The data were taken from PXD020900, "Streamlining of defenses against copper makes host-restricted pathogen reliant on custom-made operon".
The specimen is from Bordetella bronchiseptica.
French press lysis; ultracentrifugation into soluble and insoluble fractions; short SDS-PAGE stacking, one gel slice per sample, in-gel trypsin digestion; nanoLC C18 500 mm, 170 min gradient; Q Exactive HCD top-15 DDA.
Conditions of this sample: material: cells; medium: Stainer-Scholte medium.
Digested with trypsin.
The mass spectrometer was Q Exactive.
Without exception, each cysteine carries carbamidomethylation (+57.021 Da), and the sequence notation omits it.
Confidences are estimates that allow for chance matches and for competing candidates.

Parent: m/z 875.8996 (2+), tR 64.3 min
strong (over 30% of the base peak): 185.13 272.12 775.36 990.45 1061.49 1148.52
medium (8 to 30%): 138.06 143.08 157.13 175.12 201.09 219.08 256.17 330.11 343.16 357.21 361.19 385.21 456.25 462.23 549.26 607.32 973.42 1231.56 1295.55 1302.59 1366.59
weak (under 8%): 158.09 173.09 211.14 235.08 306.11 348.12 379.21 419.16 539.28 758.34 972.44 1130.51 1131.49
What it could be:
1) LAAEAM(+15.99)SANTPESTGER: 99%
Mass error: +0.4 ppm
Matched intensity: 95%
Source protein: KR domain protein (L490_1800, A0ABR4RD11)
Precursor neutral mass: 1749.785 Da
Matched peaks: 775.36 (y7), 1148.52 (y11), 185.13 (b2), 990.45 (y9), 272.12 (AAE internal), 1061.49 (y10), 256.17 (b3), 175.12 (y1), 201.09 (AE internal), 1231.56 (y12-CH4SO), 549.26 (y5), 157.13 (a2), 1295.55 (y12), 1302.59 (y13-CH4SO), 385.21 (b4), 343.16 (AAEA internal), 1366.59 (y13), 219.08 (AM(+15.99) internal), 361.19 (y3), 143.08 (AA internal), 357.21 (a4), 973.42 (y9-NH3), 456.25 (b5), 462.23 (y4), 330.11 (EAM(+15.99)-H2O internal), 348.12 (EAM(+15.99) internal), 235.08 (M(+15.99)S internal), 539.28 (b6-CH4SO), 1131.49 (y11-NH3), 1130.51 (y11-H2O), 306.11 (AM(+15.99)S internal), 758.34 (y7-NH3), 419.16 (AEAM(+15.99) internal), 972.44 (y9-H2O), 158.09 (y1-NH3), 173.09 (AE-CO internal)